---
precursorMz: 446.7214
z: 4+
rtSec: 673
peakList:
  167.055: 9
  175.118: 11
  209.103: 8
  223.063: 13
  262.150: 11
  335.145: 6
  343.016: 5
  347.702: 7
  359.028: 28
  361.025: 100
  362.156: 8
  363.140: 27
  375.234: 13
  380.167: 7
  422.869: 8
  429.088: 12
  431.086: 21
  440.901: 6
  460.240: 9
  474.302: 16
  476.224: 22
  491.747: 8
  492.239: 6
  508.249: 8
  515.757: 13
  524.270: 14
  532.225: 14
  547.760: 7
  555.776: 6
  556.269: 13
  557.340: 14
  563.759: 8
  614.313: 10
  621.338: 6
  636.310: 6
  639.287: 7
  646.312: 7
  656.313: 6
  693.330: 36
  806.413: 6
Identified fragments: {"y(1) +R": 175.118, "y(2) +S": 262.150, "y(3) +L": 375.234, "y(4) +V": 474.302, "y(5) +M(ox)": 621.338, "y(10)^2+": 646.312, "b(3) +QNH": 380.167, "b(5) +IY": 656.313, "b(12)^3+": 508.249, "y(5)-CH4SO": 557.340, "y(8)-H2O^2+": 491.747, "y(8)-NH3^2+": 492.239, "y(9)-H2O^2+": 555.776, "y(9)-NH3^2+": 556.269, "y(10)-CH4SO^2+": 614.313, "b(3)-H2O": 362.156, "b(3)-NH3": 363.140, "b(4)-NH3": 476.224, "b(5)-NH3": 639.287}
Peptide candidates:
1. QNHIYQQNHM(ox)VLSR, 99%
PTMs: oxidation on M10; Elemental formula: C75H118N26O23S; Theoretical neutral mass: 1782.8584 Da; Precursor error: -1.1 ppm; Intensity explained: 38%; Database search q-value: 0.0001; Protein match: Zinc finger protein Aiolos (IKZF3, Q9UKT9); Observed mass: 1782.856 Da
Probably co-isolated: AHADHIGQGFER, 3+, precursor 446.55. Ions: b(2) 209.103, b(5) 532.225, y(5) 636.310, y(6) 693.330, y(7) 806.413

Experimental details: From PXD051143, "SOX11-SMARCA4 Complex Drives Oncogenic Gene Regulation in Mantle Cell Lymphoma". The sample was prepared from Homo sapiens. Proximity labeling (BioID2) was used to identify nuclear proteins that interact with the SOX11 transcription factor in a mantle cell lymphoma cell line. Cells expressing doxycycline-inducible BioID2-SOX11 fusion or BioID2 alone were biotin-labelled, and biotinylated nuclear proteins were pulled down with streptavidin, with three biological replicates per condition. Sample details: strain: JVM2; material: nuclear protein extract; genotype: BioID2-SOX11 fusion; treatment: doxycycline 0.1 ug/mL and biotin 50 uM; time: 24 h; extract: streptavidin pull-down of biotinylated proteins. Protein digestion was performed with trypsin. The spectra come from Orbitrap Fusion Lumos, and fragmentation was by HCD.